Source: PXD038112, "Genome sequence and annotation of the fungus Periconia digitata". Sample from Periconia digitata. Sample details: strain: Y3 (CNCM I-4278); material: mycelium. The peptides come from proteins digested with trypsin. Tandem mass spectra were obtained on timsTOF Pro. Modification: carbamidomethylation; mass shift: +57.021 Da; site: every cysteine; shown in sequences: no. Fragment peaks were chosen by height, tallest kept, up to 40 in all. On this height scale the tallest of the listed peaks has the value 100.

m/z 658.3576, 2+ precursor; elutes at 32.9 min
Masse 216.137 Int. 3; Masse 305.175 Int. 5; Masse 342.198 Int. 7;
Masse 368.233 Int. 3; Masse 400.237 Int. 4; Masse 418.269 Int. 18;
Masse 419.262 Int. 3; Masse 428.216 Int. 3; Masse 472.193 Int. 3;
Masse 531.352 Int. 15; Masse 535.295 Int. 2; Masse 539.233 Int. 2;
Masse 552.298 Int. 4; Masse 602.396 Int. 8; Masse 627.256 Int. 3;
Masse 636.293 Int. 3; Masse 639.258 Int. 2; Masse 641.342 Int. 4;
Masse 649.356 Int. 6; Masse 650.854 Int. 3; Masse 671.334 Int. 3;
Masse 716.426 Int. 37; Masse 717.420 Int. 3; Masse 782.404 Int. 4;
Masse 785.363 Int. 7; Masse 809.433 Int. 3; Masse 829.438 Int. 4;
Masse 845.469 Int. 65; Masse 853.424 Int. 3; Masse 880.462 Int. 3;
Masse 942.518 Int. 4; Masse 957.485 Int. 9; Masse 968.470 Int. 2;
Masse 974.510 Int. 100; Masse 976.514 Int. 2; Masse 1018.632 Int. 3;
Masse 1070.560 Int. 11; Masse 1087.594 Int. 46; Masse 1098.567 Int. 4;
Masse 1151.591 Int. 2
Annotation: {"974.510": "y9", "845.469": "y8", "1087.594": "y10", "716.426": "y7", "418.269": "y4", "531.352": "y5", "1070.560": "y10-NH3", "957.485": "y9-NH3", "342.198": "b3", "785.363": "b7", "649.356": "precursor-H2O++", "1098.567": "b10", "535.295": "y10-H2O++", "1151.591": "b11-H2O"}
Candidate: DLLEENAILSAK (confidence 99%)
Mods: none
Error: -1.9 ppm
Matched intensity: 79%
Backbone bonds with an ion: 7 of 11
Neutral mass: 1314.701 Da